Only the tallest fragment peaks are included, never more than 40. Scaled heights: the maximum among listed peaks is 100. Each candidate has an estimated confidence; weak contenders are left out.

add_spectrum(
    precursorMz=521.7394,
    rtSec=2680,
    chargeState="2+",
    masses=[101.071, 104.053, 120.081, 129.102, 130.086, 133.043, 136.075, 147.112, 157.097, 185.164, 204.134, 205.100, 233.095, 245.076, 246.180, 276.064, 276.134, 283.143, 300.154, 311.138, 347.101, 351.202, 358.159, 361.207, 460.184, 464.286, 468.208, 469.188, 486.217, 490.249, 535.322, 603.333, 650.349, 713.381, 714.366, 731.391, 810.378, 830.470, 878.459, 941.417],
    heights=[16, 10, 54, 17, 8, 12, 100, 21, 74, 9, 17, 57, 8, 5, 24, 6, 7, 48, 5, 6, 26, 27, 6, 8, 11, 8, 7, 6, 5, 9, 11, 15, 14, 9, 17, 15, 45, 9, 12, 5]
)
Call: TMC[Carbamidomethyl]DALFGK
Conf.: 0.99
Mods: carbamidomethylation on C3 | Elemental formula: C44H71N11O14S2 | Monoisotopic mass: 1041.4623 Da | Precursor error: +1.8 ppm | Matched intensity: 46% | Observed mass: 1041.464 Da | Order not shown by the fragments: none
Peak labels:
ion	m/z
imm M	104.053
imm F	120.081
y(1)-18	129.102
y(1)-17	130.086
imm C(cam)	133.043
y(1)	147.112
y(2)	204.134
a(2)	205.100
b(2)	233.095
internal-DAL	300.154
internal-C[Carbamidomethyl]DA	347.101
y(3)	351.202
internal-C[Carbamidomethyl]DAL	460.184
y(4)	464.286
y(5)	535.322
y(6)	650.349
y(7)	810.378
y(8)	941.417

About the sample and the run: Taxonomy: Actinia fragacea. Peptides were produced with trypsin as the protease. Instrument | Q Exactive HF.